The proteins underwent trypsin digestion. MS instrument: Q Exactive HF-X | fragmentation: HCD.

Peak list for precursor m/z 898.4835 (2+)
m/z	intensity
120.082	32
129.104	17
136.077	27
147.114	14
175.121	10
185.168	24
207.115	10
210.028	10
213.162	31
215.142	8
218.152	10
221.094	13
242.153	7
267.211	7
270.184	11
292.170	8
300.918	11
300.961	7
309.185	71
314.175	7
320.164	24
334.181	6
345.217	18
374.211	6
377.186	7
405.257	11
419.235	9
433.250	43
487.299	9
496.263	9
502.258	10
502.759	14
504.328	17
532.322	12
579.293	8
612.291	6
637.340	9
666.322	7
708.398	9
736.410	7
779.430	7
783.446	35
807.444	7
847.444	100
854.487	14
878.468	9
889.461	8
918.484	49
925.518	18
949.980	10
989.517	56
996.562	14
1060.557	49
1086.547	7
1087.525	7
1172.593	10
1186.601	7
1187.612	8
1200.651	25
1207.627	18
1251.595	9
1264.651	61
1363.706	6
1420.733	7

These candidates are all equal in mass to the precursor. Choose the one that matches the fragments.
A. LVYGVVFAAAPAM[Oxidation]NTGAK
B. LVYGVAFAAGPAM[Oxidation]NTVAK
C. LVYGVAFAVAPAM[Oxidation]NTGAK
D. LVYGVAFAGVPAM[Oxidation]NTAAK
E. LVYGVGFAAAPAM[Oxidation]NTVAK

LVYGVGFAAAPAM[Oxidation]NTVAK (E). The b and y ion matches total 8 for A, 9 for B, 8 for C, 10 for D and 15 for E.

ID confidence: 99%
What each peak is: 120.082 [imm F] | 129.104 [y1-H2O] | 136.077 [imm Y] | 147.114 [y1] | 185.168 [a2] | 213.162 [b2] | 218.152 [y2] | 221.094 [int(YG)] | 320.164 [int(VYG)] | 377.186 [int(YGVG)] | 405.257 [a4] | 419.235 [int(VYGV)] | 433.250 [b4] | 532.322 [b5] | 736.410 [b7] | 783.446 [y8-CH4SO] | 807.444 [b8] | 847.444 [y8] | 854.487 [y9-CH4SO] | 918.484 [y9] | 925.518 [y10-CH4SO] | 989.517 [y10] | 996.562 [y11-CH4SO] | 1060.557 [y11] | 1200.651 [y13-CH4SO] | 1207.627 [y12] | 1264.651 [b13] | 1363.706 [y14] | 1420.733 [y15]